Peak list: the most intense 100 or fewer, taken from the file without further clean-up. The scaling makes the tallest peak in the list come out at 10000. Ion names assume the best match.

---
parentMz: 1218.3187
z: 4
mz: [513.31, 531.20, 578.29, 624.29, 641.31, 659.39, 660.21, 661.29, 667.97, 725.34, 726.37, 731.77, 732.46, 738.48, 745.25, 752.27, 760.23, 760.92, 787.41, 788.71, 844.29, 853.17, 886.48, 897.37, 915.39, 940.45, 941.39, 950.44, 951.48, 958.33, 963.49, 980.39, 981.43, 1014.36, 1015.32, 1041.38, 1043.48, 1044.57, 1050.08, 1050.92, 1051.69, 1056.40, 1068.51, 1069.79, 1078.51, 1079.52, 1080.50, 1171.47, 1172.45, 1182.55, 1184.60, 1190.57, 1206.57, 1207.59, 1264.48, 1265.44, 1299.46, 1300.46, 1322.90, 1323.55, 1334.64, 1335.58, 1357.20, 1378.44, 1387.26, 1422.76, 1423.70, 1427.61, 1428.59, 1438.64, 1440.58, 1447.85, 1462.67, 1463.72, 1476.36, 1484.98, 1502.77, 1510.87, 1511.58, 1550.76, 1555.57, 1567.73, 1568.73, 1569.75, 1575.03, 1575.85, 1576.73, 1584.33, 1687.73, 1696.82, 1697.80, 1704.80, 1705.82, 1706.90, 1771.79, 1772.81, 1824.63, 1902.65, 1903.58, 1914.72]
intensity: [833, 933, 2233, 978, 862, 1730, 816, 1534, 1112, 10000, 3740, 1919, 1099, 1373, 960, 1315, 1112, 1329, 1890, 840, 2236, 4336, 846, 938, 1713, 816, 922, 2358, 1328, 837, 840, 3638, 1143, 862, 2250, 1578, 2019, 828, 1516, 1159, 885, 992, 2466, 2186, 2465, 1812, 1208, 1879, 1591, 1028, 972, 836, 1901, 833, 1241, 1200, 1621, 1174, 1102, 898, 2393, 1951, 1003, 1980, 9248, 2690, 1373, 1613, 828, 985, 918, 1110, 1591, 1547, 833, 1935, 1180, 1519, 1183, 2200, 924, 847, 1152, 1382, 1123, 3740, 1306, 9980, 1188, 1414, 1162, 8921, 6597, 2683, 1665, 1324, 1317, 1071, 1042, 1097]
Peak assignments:
| m/z | ion |
|---|---|
| 531.20 | y(4) |
| 659.39 | y(5) |
| 787.41 | y(6) |
| 915.39 | y(7) |
| 1043.48 | y(8) |
| 1171.47 | y(9) |
| 1299.46 | y(10) |
| 1427.61 | y(11) |
| 1555.57 | y(12) |
| 1771.79 | y(14) |
| 578.29 | b(3) |
| 725.34 | b(4) |
| 950.44 | b(6) |
| 1078.51 | b(7) |
| 1206.57 | b(8) |
| 1334.64 | b(9) |
| 1462.67 | b(10) |
| 1704.80 | b(13) |
| 853.17 | b(13) 2+ |
| 1322.90 | b(21) 2+ |
| 1484.98 | b(24) 2+ |
| 641.31 | y(5)-H2O |
| 897.37 | y(7)-H2O |
| 1687.73 | b(13)-NH3 |
| 660.21 | y(5) M+1 |
| 726.37 | b(4) M+1 |
| 951.48 | b(6) M+1 |
| 1044.57 | y(8) M+1 |
| 1079.52 | b(7) M+1 |
| 1172.45 | y(9) M+1 |
| 1207.59 | b(8) M+1 |
| 1300.46 | y(10) M+1 |
| 1335.58 | b(9) M+1 |
| 1428.59 | y(11) M+1 |
| 1463.72 | b(10) M+1 |
| 1705.82 | b(13) M+1 |
| 1772.81 | y(14) M+1 |
Proposed peptide: [TMT6plex]-SNFM[Oxidation]PQQQQQGGQPLIMNDQQQPVMSEQQQQQQQQQQQQ
Conf.: secure, 99%
PTMs: a TMT 6/10/11-plex tag on the N-terminus and oxidation on M4
Formula: C196[13C]4H318N63[15N]O72S3
Calculated monoisotopic mass: 4869.2456 Da
Precursor error: +0.0 ppm
Share of listed intensity explained: 45%
Bonds covered: 20 of 38
Protein: Nuclear and cytoplasmic polyadenylated RNA-binding protein PUB1 (PUB1, P32588)
Residues: 415-453

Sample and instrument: The analysed material came from Saccharomyces cerevisiae. Yeast proteome changes during the heat shock response were quantified with TMT 2-plex labelling to assess the precision of peptide-level quantitation using multinotch MS3. Each labelled mix combines two conditions, was fractionated by basic-pH reversed-phase chromatography, and was analysed as a series of fractions; three such experiments were run. Sample conditions: run type: fraction series; method: TMT 2-plex, multinotch SPS-MS3, Orbitrap Fusion; fraction: super-fraction 11. Fragment m/z values are accurate only to about 0.5.